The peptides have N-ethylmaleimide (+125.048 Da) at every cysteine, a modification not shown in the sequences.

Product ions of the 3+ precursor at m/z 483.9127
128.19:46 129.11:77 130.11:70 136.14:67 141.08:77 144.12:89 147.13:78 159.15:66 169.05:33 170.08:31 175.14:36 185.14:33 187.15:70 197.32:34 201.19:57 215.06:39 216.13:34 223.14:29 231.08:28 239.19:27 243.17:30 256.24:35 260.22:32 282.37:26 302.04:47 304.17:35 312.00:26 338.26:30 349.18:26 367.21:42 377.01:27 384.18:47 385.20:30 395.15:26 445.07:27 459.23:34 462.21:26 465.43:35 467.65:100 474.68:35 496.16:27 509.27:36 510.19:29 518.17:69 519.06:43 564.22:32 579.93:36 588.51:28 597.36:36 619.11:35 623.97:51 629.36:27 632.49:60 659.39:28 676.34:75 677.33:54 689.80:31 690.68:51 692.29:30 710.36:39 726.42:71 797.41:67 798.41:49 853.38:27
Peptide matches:
  AN[+0.9840]DLTHSLSSYLK	confident
Modified residues: deamidation on N2 | Theoretical neutral mass: 1448.7147 Da | Precursor error: +1.1 ppm | Observed mass: 1448.716 Da | Order not fixed by the main ion series: S9-Y11
Fragment matches: 147.13 is y1, 260.22 is y2, 597.36 is y5, 710.36 is y6, 797.41 is y7, 467.65 is y8(2+), 518.17 is y9(2+), 632.49 is y11(2+), 689.80 is y12(2+), 302.04 is b3, 853.38 is b8, 129.11 is y1-18, 462.21 is b9-17(2+) or b9-18(2+), 136.14 is imm Y

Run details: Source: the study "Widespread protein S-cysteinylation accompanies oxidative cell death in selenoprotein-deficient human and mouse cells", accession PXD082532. Species listed for the study: Homo sapiens and Mus musculus. Recorded for this sample: extract: in-gel tryptic digest. The protease here was trypsin. Mass spectrometer: Orbitrap Fusion Lumos. Fragmentation method: HCD. Fragment m/z values are accurate only to about 0.5.